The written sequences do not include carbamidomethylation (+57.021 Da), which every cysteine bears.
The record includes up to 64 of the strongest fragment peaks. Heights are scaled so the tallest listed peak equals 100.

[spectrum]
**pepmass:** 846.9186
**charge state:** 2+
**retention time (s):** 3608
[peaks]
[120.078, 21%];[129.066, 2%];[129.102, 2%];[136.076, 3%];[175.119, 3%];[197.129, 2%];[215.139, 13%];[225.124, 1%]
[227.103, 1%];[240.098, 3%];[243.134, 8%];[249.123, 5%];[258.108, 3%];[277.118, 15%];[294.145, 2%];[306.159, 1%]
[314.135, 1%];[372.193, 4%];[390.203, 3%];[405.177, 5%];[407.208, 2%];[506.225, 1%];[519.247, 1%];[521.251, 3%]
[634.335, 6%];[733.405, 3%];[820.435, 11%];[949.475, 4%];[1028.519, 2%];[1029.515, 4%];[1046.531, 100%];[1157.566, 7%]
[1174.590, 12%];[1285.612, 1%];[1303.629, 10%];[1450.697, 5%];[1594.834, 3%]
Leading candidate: EIFEQPESVLNTMR
Conf.: high
Chemical formula: C73H117N19O25S; Precursor error: +2.2 ppm; Share of listed intensity explained: 86%; Bonds covered: 12 of 13; Species: Schistosoma mansoni; Observed mass: 1691.823 Da
Annotated peaks:
y1: 175.119
y2: 306.159
y3: 407.208
y4: 521.251
y5: 634.335
y6: 733.405
y7: 820.435
y8: 949.475
y9: 1046.531
y10: 1174.590
y11: 1303.629
y12: 1450.697
b2: 243.134
b3: 390.203
b4: 519.247
y9-H2O: 1028.519
y10-NH3: 1157.566
y11-H2O: 1285.612
b2-H2O: 225.124
b3-H2O: 372.193
a2: 215.139
internal PE: 227.103
internal EQ-H2O: 240.098
internal FE-CO: 249.123
internal EQ: 258.108
internal FE: 277.118
internal PES: 314.135
internal FEQ: 405.177

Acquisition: Taxonomy: Schistosoma mansoni. The sample: material: esophageal fragment; time: adult, 45 days after mouse infection. The proteins underwent trypsin digestion.